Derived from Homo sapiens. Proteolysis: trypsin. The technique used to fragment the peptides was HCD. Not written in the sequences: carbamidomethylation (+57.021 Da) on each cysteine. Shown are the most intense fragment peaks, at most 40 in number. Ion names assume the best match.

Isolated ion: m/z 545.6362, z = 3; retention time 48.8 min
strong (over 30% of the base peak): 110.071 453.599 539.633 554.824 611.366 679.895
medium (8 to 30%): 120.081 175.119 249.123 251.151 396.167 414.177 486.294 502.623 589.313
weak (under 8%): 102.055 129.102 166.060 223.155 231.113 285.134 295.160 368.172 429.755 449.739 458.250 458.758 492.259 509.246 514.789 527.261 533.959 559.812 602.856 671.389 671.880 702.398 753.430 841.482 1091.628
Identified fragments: 175.119: y1 +R, 492.259: y4 +MSV, 589.313: y5 +P, 295.160: y5 2+, 702.398: y6 +L, 429.755: y7 2+ +R, 486.294: y8 2+ +L, 554.824: y9 2+ +H, 611.366: y10 2+ +L, 679.895: y11 2+ +H, 453.599: y11 3+, 753.430: y12 2+ +F, 502.623: y12 3+, 414.177: b3 +EFH, 527.261: b4 +L, 602.856: y10-NH3 2+, 671.389: y11-NH3 2+, 396.167: b3-H2O, 509.246: b4-H2O, 458.250: b7-H2O 2+, 514.789: b8-H2O 2+, 102.055: a1, 249.123: a2, 539.633: precursor-H2O 3+, 223.155: int. HL-CO, 251.151: int. HL, 285.134: int. FH, 110.071: imm(H), 120.081: imm(F)
ID: EFHLHLRLPMSVR (99%)
Monoisotopic mass: 1633.8875 Da | Matched intensity: 93% | Bonds covered: 10 of 12